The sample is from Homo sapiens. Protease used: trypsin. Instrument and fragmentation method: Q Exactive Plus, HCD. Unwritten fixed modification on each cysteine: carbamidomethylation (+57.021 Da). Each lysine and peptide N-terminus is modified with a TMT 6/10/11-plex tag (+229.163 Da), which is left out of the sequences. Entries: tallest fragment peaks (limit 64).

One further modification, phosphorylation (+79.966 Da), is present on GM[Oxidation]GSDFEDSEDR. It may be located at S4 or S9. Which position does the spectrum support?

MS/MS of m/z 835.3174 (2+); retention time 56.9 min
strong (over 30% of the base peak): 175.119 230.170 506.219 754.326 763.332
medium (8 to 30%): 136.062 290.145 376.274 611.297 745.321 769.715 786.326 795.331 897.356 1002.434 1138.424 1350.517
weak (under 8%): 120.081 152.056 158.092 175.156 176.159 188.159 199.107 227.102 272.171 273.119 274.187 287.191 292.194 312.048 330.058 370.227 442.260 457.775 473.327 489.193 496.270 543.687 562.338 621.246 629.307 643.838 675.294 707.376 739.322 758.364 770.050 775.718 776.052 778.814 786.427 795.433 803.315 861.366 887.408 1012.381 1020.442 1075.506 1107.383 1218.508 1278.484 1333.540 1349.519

The fragment evidence, y4 at 506.219, y5 at 621.246 and y7 at 897.356, agrees with S4 but not with S9. Site: S4. Peptide: GM[Oxidation]GS[Phospho]DFEDSEDR.

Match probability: 0.99
Explained peaks: y1 (175.119), y2 (290.145), y4 (506.219), y5 (621.246), y7 (897.356), y8 (1012.381), b1 (287.191), y1-NH3 (158.092), y2-NH3 (273.119), y4-NH3 (489.193), y10-H3PO4 (1138.424), b2-CH4SO (370.227), b5-H3PO4 (675.294), p-H3PO4++ (786.326), p-CH4SO++ (803.315), imm(F) (120.081), cleaved tag (230.170)